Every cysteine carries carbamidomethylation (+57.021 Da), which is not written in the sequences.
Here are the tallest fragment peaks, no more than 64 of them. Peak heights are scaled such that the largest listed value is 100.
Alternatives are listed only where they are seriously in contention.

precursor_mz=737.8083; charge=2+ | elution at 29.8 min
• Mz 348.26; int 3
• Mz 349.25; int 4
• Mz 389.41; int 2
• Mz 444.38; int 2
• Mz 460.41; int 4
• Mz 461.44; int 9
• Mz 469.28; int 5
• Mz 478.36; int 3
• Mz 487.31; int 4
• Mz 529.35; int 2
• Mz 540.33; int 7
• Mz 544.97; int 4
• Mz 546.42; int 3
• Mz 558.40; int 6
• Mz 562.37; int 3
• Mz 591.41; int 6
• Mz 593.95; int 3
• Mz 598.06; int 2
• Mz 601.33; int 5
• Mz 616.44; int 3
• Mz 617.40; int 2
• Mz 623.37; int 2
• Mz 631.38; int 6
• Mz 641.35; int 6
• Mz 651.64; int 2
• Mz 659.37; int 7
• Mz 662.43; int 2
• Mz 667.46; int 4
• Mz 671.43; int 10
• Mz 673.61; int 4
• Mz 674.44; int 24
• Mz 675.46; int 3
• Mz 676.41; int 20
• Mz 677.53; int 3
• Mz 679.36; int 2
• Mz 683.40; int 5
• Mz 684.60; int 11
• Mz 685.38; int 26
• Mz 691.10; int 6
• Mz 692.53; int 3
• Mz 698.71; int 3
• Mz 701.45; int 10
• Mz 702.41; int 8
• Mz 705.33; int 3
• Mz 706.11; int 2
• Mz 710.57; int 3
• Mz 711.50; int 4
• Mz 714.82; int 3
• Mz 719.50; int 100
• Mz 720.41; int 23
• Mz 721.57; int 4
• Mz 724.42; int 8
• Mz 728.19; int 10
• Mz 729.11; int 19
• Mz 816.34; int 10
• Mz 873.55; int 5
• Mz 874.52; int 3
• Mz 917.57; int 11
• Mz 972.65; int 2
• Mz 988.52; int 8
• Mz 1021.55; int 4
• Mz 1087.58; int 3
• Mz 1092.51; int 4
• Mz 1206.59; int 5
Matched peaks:
- 601.33: y6
- 816.34: y8 +SQ
- 917.57: y9 +T
- 988.52: y10 +A
- 487.31: b6
- 558.40: b7 +A
- 659.37: b8 +T
- 1021.55: b11 +SQM(+15.99)
- 1092.51: b12 +A
- 1206.59: b14 +GG
- 469.28: b6-H2O
- 540.33: b7-H2O
- 641.35: b8-H2O
Top candidate: GVGSN(+0.98)AATSQM(+15.99)AGGYS - good, 95%
Formula: C58H91N17O26S; Error: -1.5 ppm; Bonds covered: 7 of 15; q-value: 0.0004; From protein: Plasmolipin (Pllp, Q9DCU2); Position in protein: 167-182; Taxon: Mus musculus; Neutral mass: 1473.602 Da; Residues the ladder does not order: G1-A6, S9-Q10, Y15-S16

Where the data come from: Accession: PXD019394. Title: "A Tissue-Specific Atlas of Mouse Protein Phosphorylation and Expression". Sample: Mus musculus. Sample conditions: run type: fraction series; material: brain; extract: whole proteome, in-gel tryptic digest; fraction: 11. enzyme=trypsin. Precursors were fragmented using CID; instrument: LTQ Orbitrap. Expect fragment mass errors of up to 0.5 m/z.